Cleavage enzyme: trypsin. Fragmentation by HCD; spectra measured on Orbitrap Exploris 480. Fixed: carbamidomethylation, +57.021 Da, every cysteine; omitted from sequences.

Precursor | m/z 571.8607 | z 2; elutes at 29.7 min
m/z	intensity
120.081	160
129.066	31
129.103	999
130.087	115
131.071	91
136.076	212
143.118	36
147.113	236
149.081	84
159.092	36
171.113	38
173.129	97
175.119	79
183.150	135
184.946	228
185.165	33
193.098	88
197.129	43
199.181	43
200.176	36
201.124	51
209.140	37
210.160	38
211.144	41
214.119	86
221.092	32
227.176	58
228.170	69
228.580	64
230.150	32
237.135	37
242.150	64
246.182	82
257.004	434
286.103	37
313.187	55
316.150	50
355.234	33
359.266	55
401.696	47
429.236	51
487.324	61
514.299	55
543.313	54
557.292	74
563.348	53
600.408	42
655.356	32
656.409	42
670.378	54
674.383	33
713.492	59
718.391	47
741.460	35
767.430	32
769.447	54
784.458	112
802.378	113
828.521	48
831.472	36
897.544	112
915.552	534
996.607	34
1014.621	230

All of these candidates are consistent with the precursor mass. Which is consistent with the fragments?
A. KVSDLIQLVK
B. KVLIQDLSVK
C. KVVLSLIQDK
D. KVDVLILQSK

A = KVSDLIQLVK. Tally of matched b and y ions: 14 for A, 7 for B, 5 for C and 5 for D.

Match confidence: 99%
Ions assigned: 129.10 [y1-H2O], 130.09 [y1-NH3], 147.11 [y1], 200.18 [a2], 210.16 [b2-H2O], 211.14 [b2-NH3], 228.17 [b2], 246.18 [y2], 316.15 [internal-SDL], 355.23 [internal-LIQ], 359.27 [y3], 429.24 [internal-SDLI], 487.32 [y4], 543.31 [b5], 563.35 [p-NH3²⁺], 600.41 [y5], 713.49 [y6], 767.43 [b7-NH3], 784.46 [b7], 828.52 [y7], 897.54 [b8], 915.55 [y8], 996.61 [b9], 1014.62 [y9]